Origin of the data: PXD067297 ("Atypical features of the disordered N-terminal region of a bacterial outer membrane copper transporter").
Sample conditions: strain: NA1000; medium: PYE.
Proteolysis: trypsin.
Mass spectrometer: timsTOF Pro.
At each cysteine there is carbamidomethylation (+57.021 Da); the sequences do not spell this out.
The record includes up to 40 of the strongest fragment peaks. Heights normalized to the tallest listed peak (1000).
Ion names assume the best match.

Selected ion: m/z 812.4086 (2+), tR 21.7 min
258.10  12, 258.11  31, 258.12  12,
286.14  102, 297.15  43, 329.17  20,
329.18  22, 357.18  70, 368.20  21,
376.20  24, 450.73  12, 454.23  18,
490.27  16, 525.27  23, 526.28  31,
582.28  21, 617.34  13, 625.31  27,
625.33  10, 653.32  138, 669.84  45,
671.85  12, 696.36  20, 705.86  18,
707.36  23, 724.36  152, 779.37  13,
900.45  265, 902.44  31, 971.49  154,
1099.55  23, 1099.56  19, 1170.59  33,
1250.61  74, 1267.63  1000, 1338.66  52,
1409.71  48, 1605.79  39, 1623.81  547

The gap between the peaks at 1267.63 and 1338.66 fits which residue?
The residue matching the gap of 71.03 is alanine (A), residue mass 71.04.

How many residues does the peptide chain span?
It has 17 residues.

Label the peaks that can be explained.
mz,ion
258.11,int(EQ)
286.14,b3
329.18,a4
357.18,b4
376.20,y4
450.73,y9^2
454.23,b5
525.27,b6
582.28,int(PGEQLG)
617.34,y6
625.31,y13-18^2
625.33,a7
653.32,b7
669.84,y14^2
696.36,a8
724.36,b8
900.45,y9
971.49,y10
1099.55,y11
1170.59,y12
1250.61,y13-17
1267.63,y13
1338.66,y14
1409.71,y15
1623.81,parent

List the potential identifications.
VDAAPAQAPGEQLGGSR
P(correct): 99%
Other candidates: none

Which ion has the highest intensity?
m/z 1267.63, ion y13, the last 13 residues (PAQAPGEQLGGSR), charge 1+.